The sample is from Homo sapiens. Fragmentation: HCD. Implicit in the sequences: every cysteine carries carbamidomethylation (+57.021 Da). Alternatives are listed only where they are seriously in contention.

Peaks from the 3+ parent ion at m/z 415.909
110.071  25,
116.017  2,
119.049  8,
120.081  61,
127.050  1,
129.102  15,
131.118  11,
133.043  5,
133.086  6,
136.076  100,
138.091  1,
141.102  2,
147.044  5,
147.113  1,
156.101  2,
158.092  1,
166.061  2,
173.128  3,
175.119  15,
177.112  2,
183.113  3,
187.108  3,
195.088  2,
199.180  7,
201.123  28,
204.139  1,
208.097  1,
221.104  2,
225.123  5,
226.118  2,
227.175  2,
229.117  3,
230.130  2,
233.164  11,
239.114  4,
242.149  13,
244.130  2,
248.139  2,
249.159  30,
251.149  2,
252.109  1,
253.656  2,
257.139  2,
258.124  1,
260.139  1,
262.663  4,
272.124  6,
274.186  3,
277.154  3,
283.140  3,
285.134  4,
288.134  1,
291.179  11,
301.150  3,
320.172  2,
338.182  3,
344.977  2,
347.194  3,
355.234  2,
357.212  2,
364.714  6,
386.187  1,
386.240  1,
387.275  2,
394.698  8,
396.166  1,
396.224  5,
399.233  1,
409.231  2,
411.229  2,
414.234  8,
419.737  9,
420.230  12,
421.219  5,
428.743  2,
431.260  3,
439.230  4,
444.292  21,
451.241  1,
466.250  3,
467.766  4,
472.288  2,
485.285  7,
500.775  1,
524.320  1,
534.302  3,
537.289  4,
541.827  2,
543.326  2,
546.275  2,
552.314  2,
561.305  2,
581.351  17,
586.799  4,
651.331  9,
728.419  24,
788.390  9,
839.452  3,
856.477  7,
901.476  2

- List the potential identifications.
  1) YLLQFHGLVR - 99%

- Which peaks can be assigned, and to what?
  110.071 immonium H, 120.081 immonium F, 136.076 immonium Y, 158.092 y1-NH3, 175.119 y1, 195.088 HG internal, 199.180 LL-CO internal, 227.175 LL internal, 242.149 LQ internal, 249.159 a2, 257.139 FH-CO internal, 274.186 y2, 277.154 b2, 285.134 FH internal, 291.179 y5++, 355.234 LLQ internal, 364.714 y6++, 387.275 y3, 420.230 y7-NH3++, 421.219 b7-H2O++, 428.743 y7++, 444.292 y4, 485.285 y8++, 541.827 y9++, 581.351 y5, 728.419 y6, 839.452 y7-NH3, 856.477 y7

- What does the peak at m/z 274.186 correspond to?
  The signal at m/z 274.186 corresponds to y2, namely the last 2 residues (VR), charge 1+.